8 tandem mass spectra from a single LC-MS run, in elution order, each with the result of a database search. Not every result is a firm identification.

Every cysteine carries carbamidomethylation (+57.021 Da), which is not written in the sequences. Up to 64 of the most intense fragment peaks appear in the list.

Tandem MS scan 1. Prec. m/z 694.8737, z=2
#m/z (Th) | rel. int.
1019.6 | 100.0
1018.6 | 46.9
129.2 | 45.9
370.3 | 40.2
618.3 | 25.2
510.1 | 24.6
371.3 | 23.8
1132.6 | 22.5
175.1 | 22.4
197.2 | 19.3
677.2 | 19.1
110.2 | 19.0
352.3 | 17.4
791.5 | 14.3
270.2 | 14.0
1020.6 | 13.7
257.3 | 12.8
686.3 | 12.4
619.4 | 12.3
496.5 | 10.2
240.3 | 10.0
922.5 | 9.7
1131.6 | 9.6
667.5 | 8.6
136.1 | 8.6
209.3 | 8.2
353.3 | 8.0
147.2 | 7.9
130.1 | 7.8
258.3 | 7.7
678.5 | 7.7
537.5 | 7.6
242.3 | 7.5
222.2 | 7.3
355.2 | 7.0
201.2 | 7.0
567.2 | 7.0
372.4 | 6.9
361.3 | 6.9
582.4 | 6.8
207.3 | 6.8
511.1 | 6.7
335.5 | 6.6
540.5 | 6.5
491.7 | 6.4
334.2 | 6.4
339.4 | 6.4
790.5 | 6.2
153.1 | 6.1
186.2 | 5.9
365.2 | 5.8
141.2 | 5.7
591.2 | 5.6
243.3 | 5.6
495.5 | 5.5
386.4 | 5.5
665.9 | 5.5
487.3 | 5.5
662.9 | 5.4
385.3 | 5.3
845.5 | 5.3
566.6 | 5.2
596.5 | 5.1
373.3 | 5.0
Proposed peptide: KKLPMGDSQIDR at M+1 [more likely than not]
Annotation:
y9+: 1018.6
b3+: 370.3
y5+: 618.3
y9++: 510.1
y1+: 175.1
b3-H2O+: 352.3
b2+: 257.3
y5+ isotope: 619.4
b2-NH3+: 240.3
y10+: 1131.6
y7+: 790.5
y3-H2O+: 385.3

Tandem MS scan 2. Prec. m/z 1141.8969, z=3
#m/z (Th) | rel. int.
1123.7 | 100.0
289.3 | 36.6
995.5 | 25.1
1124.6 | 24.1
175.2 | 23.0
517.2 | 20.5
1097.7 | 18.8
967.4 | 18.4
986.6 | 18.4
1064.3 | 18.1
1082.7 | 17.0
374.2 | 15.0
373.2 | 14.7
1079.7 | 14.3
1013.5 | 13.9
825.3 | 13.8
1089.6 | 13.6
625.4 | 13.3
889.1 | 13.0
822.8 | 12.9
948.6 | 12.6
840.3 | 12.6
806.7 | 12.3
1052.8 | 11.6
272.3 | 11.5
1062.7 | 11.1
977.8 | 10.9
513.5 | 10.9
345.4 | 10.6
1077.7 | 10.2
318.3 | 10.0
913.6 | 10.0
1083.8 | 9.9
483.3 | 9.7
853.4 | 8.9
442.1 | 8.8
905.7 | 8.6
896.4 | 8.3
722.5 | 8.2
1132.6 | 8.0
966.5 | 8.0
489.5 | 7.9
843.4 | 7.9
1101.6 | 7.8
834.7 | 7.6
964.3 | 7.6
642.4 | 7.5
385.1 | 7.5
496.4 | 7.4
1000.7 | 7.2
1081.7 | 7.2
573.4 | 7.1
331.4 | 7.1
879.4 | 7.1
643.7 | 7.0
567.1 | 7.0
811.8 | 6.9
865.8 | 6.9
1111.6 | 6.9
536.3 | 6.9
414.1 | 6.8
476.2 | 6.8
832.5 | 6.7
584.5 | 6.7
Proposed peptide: no reliable match

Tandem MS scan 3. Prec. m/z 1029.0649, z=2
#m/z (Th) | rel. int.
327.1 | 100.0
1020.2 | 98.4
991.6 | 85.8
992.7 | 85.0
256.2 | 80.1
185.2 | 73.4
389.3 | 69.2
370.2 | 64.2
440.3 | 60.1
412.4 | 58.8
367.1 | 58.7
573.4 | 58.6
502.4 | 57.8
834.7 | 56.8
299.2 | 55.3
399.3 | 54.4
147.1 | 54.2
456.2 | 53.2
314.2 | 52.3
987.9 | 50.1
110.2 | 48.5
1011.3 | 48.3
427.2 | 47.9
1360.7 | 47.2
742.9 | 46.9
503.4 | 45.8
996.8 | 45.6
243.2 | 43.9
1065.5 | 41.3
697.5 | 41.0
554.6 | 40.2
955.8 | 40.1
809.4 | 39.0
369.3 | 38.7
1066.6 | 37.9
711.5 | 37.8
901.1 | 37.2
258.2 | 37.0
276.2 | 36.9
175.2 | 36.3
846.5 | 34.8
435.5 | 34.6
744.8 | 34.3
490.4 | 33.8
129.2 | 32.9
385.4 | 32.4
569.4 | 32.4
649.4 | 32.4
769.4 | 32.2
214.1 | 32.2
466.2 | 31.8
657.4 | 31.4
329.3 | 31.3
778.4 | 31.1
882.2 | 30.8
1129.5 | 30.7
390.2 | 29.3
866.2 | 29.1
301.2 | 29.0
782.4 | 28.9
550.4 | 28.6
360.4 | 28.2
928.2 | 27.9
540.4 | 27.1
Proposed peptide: LAAALEQGSSHPLAHAILEK at M+1 [highly likely]
Annotation:
b4+: 327.1
y9+: 991.6
b3+: 256.2
b2+: 185.2
y3+: 389.3
b5+: 440.3
y5+: 573.4
y4+: 502.4
y1+: 147.1
imm H: 110.2
b11+: 1065.5
b7+: 697.5
y17++: 901.1
y2+: 276.2
y1-H2O+: 129.2
b6+: 569.4

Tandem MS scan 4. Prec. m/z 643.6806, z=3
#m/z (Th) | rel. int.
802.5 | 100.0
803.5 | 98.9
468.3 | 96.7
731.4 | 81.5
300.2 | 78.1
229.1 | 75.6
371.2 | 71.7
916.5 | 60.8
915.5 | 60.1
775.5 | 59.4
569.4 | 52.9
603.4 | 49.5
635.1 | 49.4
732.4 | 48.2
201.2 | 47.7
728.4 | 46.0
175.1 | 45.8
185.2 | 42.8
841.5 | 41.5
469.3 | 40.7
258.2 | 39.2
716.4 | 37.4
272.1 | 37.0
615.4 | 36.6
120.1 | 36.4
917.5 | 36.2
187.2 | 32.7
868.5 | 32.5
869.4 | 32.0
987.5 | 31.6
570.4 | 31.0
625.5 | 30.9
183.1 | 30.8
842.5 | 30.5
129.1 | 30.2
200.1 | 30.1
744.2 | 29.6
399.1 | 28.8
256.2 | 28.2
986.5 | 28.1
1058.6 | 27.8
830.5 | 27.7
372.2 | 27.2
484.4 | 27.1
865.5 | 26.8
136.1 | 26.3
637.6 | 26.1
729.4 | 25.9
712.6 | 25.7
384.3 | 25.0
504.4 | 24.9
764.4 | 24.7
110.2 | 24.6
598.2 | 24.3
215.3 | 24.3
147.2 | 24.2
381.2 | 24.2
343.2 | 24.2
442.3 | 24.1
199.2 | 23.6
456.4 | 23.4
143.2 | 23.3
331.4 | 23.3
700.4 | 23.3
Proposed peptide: DKAGNEIIVASNFTPVPR at M+1 [almost certain]
Annotation:
y4+: 468.3
y3+: 371.2
y5+: 569.4
b7+: 728.4
y1+: 175.1
b8+: 841.5
y4+ isotope: 469.3
y6+: 716.4
y2+: 272.1
b6+: 615.4
imm F: 120.1
y8+: 917.5
y7+: 830.5
precursor-H2O+++: 637.6
b7+ isotope: 729.4

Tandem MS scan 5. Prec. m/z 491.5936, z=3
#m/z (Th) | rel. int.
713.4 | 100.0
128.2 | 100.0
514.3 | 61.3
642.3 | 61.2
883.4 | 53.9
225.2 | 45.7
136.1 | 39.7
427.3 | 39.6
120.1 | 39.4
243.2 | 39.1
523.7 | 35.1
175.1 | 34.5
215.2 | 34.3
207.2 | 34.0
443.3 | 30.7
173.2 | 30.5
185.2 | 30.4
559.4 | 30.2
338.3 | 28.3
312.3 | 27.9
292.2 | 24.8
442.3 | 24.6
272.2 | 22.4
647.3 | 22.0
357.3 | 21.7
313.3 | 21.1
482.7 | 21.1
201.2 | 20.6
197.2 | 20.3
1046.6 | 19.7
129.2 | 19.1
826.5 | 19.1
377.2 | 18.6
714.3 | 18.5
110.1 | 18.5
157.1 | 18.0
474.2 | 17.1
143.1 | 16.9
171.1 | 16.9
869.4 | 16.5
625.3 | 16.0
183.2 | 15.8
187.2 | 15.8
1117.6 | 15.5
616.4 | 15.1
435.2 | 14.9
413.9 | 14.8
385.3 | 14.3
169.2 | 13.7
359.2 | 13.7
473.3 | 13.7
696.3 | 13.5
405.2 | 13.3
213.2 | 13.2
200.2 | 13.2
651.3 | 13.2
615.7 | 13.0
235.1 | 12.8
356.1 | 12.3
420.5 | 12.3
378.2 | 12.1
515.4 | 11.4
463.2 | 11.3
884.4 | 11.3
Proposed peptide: [Acetyl]-LSIAYGIAQAMHR [highly likely]
Annotation:
y6+: 713.4
a1+: 128.2
y4+: 514.3
y5+: 642.3
y8+: 883.4
imm Y: 136.1
b4+: 427.3
b2+: 243.2
y9++: 523.7
y1+: 175.1
a2+: 215.2
y3+: 443.3
y10++: 559.4
b3-H2O+: 338.3
y2+: 312.3
y8++: 442.3
b6+: 647.3
y6++: 357.3
y9+: 1046.6
y7+: 826.5
y6+ isotope: 714.3
imm H: 110.1
y5-NH3+: 625.3
y10+: 1117.6
y7++: 413.9
y6-NH3+: 696.3
y11++: 615.7
b3+: 356.1
y4+ isotope: 515.4
y8+ isotope: 884.4

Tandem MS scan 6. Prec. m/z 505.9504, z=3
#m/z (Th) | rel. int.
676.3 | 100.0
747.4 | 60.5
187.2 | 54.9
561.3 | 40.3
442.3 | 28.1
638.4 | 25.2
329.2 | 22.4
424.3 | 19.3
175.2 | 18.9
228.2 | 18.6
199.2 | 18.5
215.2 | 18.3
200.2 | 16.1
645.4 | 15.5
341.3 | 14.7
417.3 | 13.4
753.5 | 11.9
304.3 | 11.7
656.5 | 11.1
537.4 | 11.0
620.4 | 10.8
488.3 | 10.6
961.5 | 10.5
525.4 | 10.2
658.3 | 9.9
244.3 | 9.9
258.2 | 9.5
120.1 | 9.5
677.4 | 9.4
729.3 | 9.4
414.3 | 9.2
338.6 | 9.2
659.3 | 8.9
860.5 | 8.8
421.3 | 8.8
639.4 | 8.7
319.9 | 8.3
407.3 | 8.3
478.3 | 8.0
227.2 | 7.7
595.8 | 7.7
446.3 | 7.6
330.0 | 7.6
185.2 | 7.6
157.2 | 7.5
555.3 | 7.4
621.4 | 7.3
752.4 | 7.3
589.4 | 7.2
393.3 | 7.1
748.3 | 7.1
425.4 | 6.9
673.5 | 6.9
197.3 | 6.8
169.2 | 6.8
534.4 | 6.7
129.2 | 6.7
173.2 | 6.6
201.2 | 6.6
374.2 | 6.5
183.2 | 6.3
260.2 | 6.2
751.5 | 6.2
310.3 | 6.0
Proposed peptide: TINLLTLAN[Deamidated]GSIER [almost certain]
Annotation:
y6+: 676.3
y7+: 747.4
a2+: 187.2
y5+: 561.3
b4+: 442.3
b6-H2O+: 638.4
b3+: 329.2
b4-H2O+: 424.3
y1+: 175.2
b2+: 215.2
y3+: 417.3
y2+: 304.3
b6+: 656.5
b5-H2O+: 537.4
y9+: 961.5
y6-H2O+: 658.3
y6+ isotope: 677.4
a4+: 414.3
y8+: 860.5
b9++: 478.3
y1-H2O+: 157.2
b5+: 555.3
y7+ isotope: 748.3
b4-H2O+ isotope: 425.4
b2-H2O+: 197.3
y7++: 374.2

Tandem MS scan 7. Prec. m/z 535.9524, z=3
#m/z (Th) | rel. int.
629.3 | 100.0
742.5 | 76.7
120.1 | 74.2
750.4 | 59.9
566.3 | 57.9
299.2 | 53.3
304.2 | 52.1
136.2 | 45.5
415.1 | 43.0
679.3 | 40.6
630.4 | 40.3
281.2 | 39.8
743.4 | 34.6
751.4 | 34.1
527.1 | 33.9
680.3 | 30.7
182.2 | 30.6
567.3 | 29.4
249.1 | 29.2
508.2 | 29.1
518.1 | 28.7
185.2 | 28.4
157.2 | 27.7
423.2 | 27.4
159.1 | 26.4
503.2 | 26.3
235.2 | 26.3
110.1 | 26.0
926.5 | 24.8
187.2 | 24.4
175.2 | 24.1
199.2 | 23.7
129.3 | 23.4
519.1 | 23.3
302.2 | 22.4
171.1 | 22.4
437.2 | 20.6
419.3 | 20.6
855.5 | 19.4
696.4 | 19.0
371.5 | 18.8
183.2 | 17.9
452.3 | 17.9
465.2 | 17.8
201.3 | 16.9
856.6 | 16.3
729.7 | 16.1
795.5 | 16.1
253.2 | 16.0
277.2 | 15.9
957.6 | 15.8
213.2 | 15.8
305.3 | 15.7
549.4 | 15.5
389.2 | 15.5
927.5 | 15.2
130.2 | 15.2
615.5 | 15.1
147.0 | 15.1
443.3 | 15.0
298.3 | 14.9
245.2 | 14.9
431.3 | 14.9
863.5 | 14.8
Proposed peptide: RSQAADILALFDER at M+1 [almost certain]
Annotation:
b6+: 629.3
b7+: 742.5
imm F: 120.1
y6+: 750.4
y4+: 566.3
y2+: 304.2
y5+: 679.3
b6+ isotope: 630.4
b7+ isotope: 743.4
y6+ isotope: 751.4
b9+: 926.5
y1+: 175.2
y3+ or b8-H2O++: 419.3
b8+: 855.5
b9+ isotope: 927.5
b4+: 443.3
y7+: 863.5

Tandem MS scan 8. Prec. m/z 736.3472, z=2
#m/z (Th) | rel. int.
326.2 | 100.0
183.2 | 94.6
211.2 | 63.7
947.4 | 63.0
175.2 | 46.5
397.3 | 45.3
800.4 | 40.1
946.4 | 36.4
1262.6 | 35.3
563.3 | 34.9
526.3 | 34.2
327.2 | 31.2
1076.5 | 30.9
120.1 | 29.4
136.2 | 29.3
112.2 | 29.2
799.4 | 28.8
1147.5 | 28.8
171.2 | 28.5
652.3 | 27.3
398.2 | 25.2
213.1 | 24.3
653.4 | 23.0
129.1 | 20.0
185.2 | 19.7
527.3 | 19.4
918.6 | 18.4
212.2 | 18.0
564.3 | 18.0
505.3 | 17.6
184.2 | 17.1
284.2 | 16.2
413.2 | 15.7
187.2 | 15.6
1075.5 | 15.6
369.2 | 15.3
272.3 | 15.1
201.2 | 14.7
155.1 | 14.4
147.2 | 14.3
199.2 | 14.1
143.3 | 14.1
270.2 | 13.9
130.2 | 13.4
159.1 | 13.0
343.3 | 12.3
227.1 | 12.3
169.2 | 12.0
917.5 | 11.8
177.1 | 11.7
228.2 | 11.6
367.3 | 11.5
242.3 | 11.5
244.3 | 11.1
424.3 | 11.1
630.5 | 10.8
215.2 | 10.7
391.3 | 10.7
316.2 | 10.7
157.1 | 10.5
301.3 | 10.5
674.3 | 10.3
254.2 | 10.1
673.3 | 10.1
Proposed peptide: [Delta:H(2)C(2)]-LADAEFFFNTDR [highly likely]
Annotation:
b3+: 326.2
a2+: 183.2
b2+: 211.2
y1+: 175.2
b4+: 397.3
y7+: 946.4
b5+: 526.3
imm F: 120.1
a1+: 112.2
y6+: 799.4
y5+: 652.3
y4+: 505.3
y8+: 1075.5
a4+: 369.2
y3+: 391.3
y1-H2O+: 157.1
b6+: 673.3

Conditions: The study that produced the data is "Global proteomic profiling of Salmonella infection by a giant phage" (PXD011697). The analysed material came from Salmonella phage SPN3US. Experimental condition: material: cells; medium: M9CA medium with glucose. Protein digestion was performed with trypsin. Instrument used: Orbitrap Fusion Lumos. Expect fragment mass errors of up to 0.5 m/z.